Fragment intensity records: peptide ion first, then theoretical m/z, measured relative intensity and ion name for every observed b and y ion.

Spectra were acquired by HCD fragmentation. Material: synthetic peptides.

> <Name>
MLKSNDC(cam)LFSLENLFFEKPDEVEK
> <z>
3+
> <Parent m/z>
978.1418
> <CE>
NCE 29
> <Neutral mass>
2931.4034
Product m/z | rel_int | ion
147.113 | 307 | y(1)
245.132 | 154 | b(2)
276.155 | 230 | y(2)
460.259 | 154 | b(4)
560.780 | 230 | y(9)++
634.314 | 307 | y(10)++
689.329 | 230 | b(6)
716.346 | 999 | y(6)
747.877 | 154 | y(12)++
776.860 | 230 | b(13)++
833.402 | 307 | b(14)++
844.441 | 538 | y(7)
868.941 | 154 | y(14)++
912.457 | 154 | y(15)++
962.443 | 154 | b(8)
973.484 | 307 | y(8)
985.991 | 154 | y(16)++
1042.533 | 154 | y(17)++
1109.512 | 154 | b(9)
1120.552 | 845 | y(9)
1122.548 | 307 | y(18)++
1180.062 | 154 | y(19)++
1196.544 | 154 | b(10)
1237.083 | 154 | y(20)++
1267.620 | 768 | y(10)
1280.599 | 768 | y(21)++
1309.628 | 154 | b(11)
1344.647 | 154 | y(22)++
1380.705 | 154 | y(11)
1494.747 | 154 | y(12)
1623.790 | 230 | y(13)

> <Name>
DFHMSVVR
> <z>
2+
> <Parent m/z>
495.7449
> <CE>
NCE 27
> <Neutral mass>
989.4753
Product m/z | rel_int | ion
175.119 | 60 | y(1)
263.103 | 10 | b(2)
274.187 | 20 | y(2)
364.697 | 999 | y(6)++
373.256 | 20 | y(3)
400.162 | 270 | b(3)
438.231 | 240 | y(7)++
460.288 | 250 | y(4)
531.202 | 40 | b(4)
591.328 | 480 | y(5)
618.234 | 10 | b(5)
717.302 | 10 | b(6)
728.387 | 140 | y(6)
816.371 | 10 | b(7)

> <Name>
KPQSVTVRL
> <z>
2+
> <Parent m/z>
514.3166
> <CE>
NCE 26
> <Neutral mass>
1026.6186
Product m/z | rel_int | ion
226.155 | 170 | b(2)
288.203 | 20 | y(2)
354.214 | 60 | b(3)
387.271 | 10 | y(3)
401.743 | 20 | y(7)++
448.769 | 120 | b(8)++
450.269 | 999 | y(8)++
488.319 | 70 | y(4)
540.314 | 30 | b(5)
587.388 | 40 | y(5)
641.362 | 10 | b(6)
674.420 | 160 | y(6)
740.430 | 20 | b(7)
802.478 | 200 | y(7)
899.531 | 360 | y(8)

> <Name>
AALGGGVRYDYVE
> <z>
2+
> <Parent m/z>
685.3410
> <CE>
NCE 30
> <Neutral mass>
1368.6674
Product m/z | rel_int | ion
143.081 | 210 | b(2)
148.060 | 549 | y(1)
247.129 | 410 | y(2)
256.166 | 160 | b(3)
313.187 | 80 | b(4)
480.749 | 100 | b(10)++
526.298 | 30 | b(7)
562.280 | 60 | b(11)++
614.304 | 30 | y(11)++
682.399 | 60 | b(8)
844.384 | 120 | y(6)
943.452 | 60 | y(7)
960.490 | 689 | b(10)
1000.473 | 110 | y(8)
1057.495 | 280 | y(9)
1114.516 | 999 | y(10)
1123.553 | 839 | b(11)
1222.621 | 220 | b(12)
1227.600 | 200 | y(11)

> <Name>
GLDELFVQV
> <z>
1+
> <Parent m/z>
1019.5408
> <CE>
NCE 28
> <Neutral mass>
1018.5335
Product m/z | rel_int | ion
171.113 | 50 | b(2)
246.145 | 440 | y(2)
286.140 | 240 | b(3)
345.213 | 130 | y(3)
415.182 | 599 | b(4)
492.282 | 140 | y(4)
528.266 | 809 | b(5)
605.366 | 40 | y(5)
675.335 | 999 | b(6)
774.403 | 599 | b(7)
902.462 | 150 | b(8)

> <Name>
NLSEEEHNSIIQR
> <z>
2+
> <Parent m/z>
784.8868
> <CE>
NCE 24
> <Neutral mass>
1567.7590
Product m/z | rel_int | ion
175.119 | 200 | y(1)
228.134 | 350 | b(2)
303.178 | 190 | y(2)
315.166 | 70 | b(3)
416.262 | 260 | y(3)
434.243 | 30 | y(7)++
444.209 | 60 | b(4)
498.765 | 20 | y(8)++
529.346 | 80 | y(4)
563.286 | 90 | y(9)++
573.251 | 90 | b(5)
616.378 | 200 | y(5)
627.807 | 150 | y(10)++
633.802 | 10 | b(11)++
671.323 | 999 | y(11)++
702.294 | 110 | b(6)
727.865 | 230 | y(12)++
730.421 | 350 | y(6)
839.353 | 200 | b(7)
867.480 | 410 | y(7)
953.396 | 100 | b(8)
996.522 | 250 | y(8)
1040.428 | 70 | b(9)
1125.565 | 210 | y(9)
1153.512 | 100 | b(10)
1254.607 | 140 | y(10)
1266.596 | 100 | b(11)
1341.639 | 280 | y(11)
1394.655 | 70 | b(12)